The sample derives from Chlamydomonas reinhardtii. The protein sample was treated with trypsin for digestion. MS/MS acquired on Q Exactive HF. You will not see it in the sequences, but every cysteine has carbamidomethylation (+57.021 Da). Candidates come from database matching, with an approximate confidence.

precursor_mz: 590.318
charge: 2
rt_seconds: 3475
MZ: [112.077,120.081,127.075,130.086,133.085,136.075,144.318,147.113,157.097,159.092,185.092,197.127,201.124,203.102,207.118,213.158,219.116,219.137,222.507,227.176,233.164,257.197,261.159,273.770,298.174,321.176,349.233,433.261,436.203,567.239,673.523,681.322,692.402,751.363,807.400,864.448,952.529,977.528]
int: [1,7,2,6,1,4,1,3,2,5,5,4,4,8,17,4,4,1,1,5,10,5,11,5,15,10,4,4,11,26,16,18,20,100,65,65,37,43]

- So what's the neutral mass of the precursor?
  1178.621 Da. Working: subtract the proton mass 1.00728 from the m/z, then multiply by 2.

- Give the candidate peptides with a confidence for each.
  TTLLALMDSSK
ID confidence: 0.99
Could also be: none close

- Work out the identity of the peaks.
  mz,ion
147.113,y1
321.176,y3
436.203,y4
567.239,y5
751.363,y7
864.448,y8
977.528,y9
203.102,b2
130.086,y1-NH3
185.092,b2-H2O
298.174,b3-H2O
227.176,internal LL

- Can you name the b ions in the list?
  b2.

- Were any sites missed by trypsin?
  There are none.

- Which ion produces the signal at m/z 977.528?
  m/z 977.528 is identified as y9, representing the last 9 residues (LLALMDSSK), charge 1+.

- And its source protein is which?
  Uncharacterized membrane protein ycf78 (ycf78, P36495), residues 1775 to 1785; the same sequence is also encoded elsewhere (other genes: 1).